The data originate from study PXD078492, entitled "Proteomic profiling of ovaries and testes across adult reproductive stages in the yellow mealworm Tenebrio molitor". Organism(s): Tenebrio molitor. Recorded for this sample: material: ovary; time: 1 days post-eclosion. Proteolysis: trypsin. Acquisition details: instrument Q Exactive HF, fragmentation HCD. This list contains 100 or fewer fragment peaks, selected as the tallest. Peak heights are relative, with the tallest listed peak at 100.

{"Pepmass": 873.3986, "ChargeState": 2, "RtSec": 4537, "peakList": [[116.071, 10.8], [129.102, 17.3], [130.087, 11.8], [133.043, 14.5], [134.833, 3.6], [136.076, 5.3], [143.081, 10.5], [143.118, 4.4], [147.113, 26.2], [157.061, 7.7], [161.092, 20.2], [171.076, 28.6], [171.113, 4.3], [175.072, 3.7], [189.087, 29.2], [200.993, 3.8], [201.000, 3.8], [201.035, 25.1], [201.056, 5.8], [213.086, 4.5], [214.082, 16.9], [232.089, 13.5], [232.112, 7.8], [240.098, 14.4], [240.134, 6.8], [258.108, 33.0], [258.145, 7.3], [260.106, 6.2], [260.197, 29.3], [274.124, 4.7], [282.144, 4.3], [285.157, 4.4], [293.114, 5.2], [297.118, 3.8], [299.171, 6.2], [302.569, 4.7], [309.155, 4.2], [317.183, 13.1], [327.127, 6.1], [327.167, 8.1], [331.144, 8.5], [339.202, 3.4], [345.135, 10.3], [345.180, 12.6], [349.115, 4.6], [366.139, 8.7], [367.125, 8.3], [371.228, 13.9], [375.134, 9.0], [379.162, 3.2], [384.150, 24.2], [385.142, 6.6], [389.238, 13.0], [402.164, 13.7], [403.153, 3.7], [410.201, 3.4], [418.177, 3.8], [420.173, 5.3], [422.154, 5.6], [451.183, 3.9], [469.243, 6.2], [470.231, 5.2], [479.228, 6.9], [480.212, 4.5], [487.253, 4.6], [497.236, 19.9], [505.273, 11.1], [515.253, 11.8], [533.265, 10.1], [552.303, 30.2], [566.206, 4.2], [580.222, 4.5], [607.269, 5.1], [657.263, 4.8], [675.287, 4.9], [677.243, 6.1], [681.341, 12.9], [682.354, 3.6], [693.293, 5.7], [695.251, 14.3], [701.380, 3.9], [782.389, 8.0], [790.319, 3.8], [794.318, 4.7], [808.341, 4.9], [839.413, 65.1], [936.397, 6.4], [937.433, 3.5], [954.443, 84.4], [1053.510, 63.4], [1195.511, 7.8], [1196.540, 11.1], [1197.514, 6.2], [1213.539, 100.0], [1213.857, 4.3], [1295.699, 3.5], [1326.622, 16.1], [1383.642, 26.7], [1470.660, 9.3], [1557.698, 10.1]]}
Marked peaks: {"y1": 147.113, "y2": 260.197, "y3": 389.238, "y4": 552.303, "y5": 681.341, "y6": 782.389, "y7": 839.413, "y8": 954.443, "y9": 1053.510, "y10": 1213.539, "y10^2": 607.269, "y11": 1326.622, "y12": 1383.642, "y13": 1470.660, "y14": 1557.698, "b2": 189.087, "b5": 420.173, "b6": 533.265, "b7": 693.293, "y1-H2O": 129.102, "y1-NH3": 130.087, "y3-H2O": 371.228, "y10-H2O": 1195.511, "b2-H2O": 171.076, "b3-H2O": 258.108, "b4-H2O": 345.135, "b5-H2O": 402.164, "b6-H2O": 515.253, "b7-H2O": 675.287, "a2": 161.092, "int(GL-CO)": 143.118, "int(SS-H2O)": 157.061, "int(GL)": 171.113, "int(SS)": 175.072, "int(C(+57.02)V-CO)": 232.112, "int(SGL-H2O)": 240.134, "int(SGL)": 258.145, "int(C(+57.02)V)": 260.106, "int(LC(+57.02))": 274.124, "int(EY)": 293.114, "int(GLC(+57.02))": 331.144, "int(C(+57.02)VD)": 375.134, "int(SGLC(+57.02))": 418.177, "int(EYE)": 422.154, "int(GTEY)": 451.183, "immonium C(cam)": 133.043, "immonium Y": 136.076}
Match: STSSGLC(+57.02)VDGTEYEIK, very high, 99%
Formula: C72H116N18O30S; Theoretical neutral mass: 1744.7825 Da; Precursor error: +0.1 ppm; Matched intensity: 68%; Cleavages seen: 14 of 15; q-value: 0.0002; Source protein: Ricin B lectin domain-containing protein (GEV33_010580, A0A8J6HCD2); Protein's organism: Tenebrio molitor; Stretches of unproven order: S1-T2